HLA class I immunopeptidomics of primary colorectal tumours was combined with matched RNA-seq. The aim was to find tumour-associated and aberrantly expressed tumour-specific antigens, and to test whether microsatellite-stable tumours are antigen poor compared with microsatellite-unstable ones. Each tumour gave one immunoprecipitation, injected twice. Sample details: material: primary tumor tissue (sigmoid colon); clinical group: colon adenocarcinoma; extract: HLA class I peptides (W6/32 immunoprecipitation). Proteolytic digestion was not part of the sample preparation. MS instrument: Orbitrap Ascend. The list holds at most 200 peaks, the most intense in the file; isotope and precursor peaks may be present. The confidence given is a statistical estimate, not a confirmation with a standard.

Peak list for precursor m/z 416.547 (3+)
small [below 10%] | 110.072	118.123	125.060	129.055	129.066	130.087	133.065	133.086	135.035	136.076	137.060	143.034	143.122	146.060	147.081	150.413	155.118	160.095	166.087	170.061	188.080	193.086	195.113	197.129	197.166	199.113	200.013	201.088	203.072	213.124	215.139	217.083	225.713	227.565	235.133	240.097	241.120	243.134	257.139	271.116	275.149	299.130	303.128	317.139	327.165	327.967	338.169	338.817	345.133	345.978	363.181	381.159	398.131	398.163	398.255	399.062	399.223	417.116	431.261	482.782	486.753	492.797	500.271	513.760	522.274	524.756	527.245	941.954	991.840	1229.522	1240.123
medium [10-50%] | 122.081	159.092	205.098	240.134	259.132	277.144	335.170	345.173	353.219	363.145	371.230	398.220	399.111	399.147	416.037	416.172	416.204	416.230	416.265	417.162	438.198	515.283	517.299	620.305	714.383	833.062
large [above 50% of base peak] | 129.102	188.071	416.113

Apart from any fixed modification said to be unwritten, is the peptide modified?
Negative.

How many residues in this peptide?
Peptide length = 10 residues.

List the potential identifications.
KEIEQSKEAW (near certain)

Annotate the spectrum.
y1 (205.098), y5 (620.305), b3 (371.230), b4 (500.271), b8^2+ (486.753), b9^2+ (522.274), b2-H2O (240.134), b2-NH3 (241.120), b3-H2O (353.219), b9-NH3^2+ (513.760), imm(W) (159.092), imm(W) M+1 (160.095)

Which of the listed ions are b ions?
b3, b4, b8 and b9.